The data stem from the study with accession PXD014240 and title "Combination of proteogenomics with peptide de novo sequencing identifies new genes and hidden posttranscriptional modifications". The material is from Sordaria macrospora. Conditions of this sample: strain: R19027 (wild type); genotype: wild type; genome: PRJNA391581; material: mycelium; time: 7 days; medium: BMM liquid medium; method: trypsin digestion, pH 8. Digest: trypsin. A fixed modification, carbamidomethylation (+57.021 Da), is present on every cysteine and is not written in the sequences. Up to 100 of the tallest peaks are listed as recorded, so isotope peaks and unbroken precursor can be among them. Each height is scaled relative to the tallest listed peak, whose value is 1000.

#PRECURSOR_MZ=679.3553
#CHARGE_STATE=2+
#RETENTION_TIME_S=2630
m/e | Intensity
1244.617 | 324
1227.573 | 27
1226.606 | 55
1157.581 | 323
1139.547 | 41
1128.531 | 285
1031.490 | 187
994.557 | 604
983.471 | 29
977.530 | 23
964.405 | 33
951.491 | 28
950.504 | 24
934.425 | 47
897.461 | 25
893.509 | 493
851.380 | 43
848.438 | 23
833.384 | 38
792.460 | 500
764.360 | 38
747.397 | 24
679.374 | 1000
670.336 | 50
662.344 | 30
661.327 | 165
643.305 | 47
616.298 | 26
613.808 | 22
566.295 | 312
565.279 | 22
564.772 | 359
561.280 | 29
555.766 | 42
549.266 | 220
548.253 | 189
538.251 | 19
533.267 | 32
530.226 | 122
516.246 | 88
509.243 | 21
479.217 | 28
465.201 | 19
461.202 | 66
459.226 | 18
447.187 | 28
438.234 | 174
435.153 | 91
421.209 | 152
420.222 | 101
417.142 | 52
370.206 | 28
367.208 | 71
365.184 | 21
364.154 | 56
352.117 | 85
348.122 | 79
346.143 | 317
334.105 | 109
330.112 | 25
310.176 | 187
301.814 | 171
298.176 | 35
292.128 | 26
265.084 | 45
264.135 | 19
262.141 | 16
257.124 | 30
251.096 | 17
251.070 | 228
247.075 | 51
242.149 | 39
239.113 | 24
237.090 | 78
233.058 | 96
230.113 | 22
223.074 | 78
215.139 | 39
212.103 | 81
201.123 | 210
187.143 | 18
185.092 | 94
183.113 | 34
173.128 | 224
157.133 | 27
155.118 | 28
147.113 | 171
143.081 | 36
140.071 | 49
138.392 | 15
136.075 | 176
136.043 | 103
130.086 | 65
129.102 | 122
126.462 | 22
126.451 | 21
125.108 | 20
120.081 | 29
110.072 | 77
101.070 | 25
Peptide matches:
- LSM(diox)TTLLQQYK (confidence 90%)
Theoretical neutral mass: 1356.6959 Da
Cleavages seen: 9 of 10
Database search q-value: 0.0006
Protein: Uncharacterized protein (SMACR_01474, A0A8S8ZUC3)
Species: Sordaria macrospora
What each peak is: y1 at 147.113 | y2 at 310.176 | y3 at 438.234 | y4 at 566.295 | y6 at 792.460 | y7 at 893.509 | y8 at 994.557 | y9 at 1157.581 | y10 at 1244.617 | b2 at 201.123 | b3 at 364.154 | b4 at 465.201 | y1-H2O at 129.102 | y1-NH3 at 130.086 | y3-H2O at 420.222 | y3-NH3 at 421.209 | y4-NH3 at 549.266 | y8-NH3 at 977.530 | y10-H2O at 1226.606 | y10-H2O^2+ at 613.808 | b2-H2O at 183.113 | b3-H2O at 346.143 | b4-H2O at 447.187 | b6-H2O at 661.327 | a2 at 173.128 | int. TL-CO at 187.143 | int. TL at 215.139 | int. SM(diox)-CO at 223.074 | int. SM(diox)-H2O at 233.058 | int. M(diox)T-CO at 237.090 | int. LQ at 242.149 | int. M(diox)T-H2O at 247.075 | int. SM(diox) at 251.070 | int. QQ at 257.124 | int. QY-CO at 264.135 | int. M(diox)T at 265.084 | int. QY at 292.128 | int. SM(diox)T-H2O at 334.105 | int. SM(diox)T at 352.117 | int. LQQ at 370.206 | int. M(diox)TTL at 479.217 | imm Q at 101.070 | imm Y at 136.075